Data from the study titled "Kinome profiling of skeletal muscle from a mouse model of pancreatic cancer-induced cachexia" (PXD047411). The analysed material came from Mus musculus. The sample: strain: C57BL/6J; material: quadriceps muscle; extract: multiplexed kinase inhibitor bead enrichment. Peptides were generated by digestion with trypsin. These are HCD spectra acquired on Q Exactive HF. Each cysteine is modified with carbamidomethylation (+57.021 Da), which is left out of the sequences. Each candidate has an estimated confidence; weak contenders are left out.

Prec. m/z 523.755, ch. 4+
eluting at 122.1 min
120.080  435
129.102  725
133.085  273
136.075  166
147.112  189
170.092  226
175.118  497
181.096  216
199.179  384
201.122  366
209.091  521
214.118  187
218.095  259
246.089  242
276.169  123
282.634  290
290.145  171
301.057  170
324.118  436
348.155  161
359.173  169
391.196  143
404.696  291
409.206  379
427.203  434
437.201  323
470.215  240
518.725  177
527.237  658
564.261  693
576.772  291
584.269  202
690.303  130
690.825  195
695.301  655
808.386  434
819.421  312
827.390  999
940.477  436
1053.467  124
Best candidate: [-17.0265]-QPDLFKDIVNMLMHHDR (near certain)
Modified residues: cyclisation to pyroglutamate on the N-terminus; Explained intensity: 78%; Backbone bonds with an ion: 15 of 16; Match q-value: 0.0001; Order not fixed by the main ion series: Q1-P2
What each peak is:
- 827.390: b7+
- 564.261: y4+
- 527.237: y8++
- 695.301: y5+
- 209.091: b2+
- 175.118: y1+
- 940.477: b8+
- 324.118: b3+
- 120.080: Imm-F
- 808.386: y6+
- 427.203: y3+
- 409.206: a4+
- 437.201: b4+
- 404.696: y6++
- 576.772: y9++
- 282.634: y4++
- 218.095: int(NM-CO)
- 246.089: int(NM)
- 470.215: y7++
- 181.096: a2+
- 584.269: b5+
- 690.825: y11++
- 214.118: int(VN)
- 518.725: y8-NH3++
- 290.145: y2+
- 359.173: int(NML)
- 348.155: y5++
- 391.196: int(FKD)
- 1053.467: y8+
- 276.169: int(FK)